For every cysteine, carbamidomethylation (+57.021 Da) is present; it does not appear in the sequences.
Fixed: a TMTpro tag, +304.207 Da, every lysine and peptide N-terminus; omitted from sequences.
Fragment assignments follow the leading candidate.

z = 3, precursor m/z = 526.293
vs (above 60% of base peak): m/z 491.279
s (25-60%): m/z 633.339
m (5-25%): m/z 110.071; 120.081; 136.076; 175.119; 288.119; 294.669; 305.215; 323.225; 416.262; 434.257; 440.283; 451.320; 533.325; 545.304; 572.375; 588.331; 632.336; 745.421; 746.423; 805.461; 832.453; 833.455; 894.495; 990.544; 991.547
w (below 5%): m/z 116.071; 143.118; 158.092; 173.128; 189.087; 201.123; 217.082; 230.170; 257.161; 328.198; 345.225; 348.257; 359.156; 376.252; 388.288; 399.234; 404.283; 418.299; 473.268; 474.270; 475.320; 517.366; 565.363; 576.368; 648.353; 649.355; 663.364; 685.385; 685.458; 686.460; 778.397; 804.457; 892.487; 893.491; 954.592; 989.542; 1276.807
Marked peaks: 120.081: F immonium; 158.092: y1-NH3; 173.128: int. IS-CO; 175.119: y1; 189.087: int. SE-CO; 201.123: int. IS; 217.082: int. SE; 257.161: y2-NH3; 288.119: int. SEA; 305.215: intact tag; 328.198: y3-NH3; 345.225: y3; 359.156: int. SEAA; 399.234: y4-NH3; 416.262: y4; 434.257: b1; 473.268: b2-H2O; 491.279: b2; 545.304: y5; 588.331: b3; 632.336: y6; 685.385: b4; 745.421: y7; 804.457: a5; 832.453: b5; 892.487: y8; 989.542: y9
Proposed sequence: EGPPFISEAAVR (0.99)
Chemical formula: C65[13C]7H114N16[15N]2O21 | Calculated monoisotopic mass: 1575.8581 Da | Share of listed intensity explained: 52% | Bonds covered: 10 of 11 | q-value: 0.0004 | Source protein: ER membrane protein complex subunit 6 (Emc6, A0ABK0LF02) | Location: 47-58 | Observed mass: 1575.857 Da

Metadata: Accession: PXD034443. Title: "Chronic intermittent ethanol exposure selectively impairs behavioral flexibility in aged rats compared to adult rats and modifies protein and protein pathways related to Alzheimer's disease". Sample organism: Rattus norvegicus. Conditions of this sample: material: hippocampus; time: young adult (8 weeks old at start); tmt mix: ethanol gavage and water gavage rats; fraction: 20. Proteolysis was carried out with trypsin. Note that the instrument was Q Exactive HF.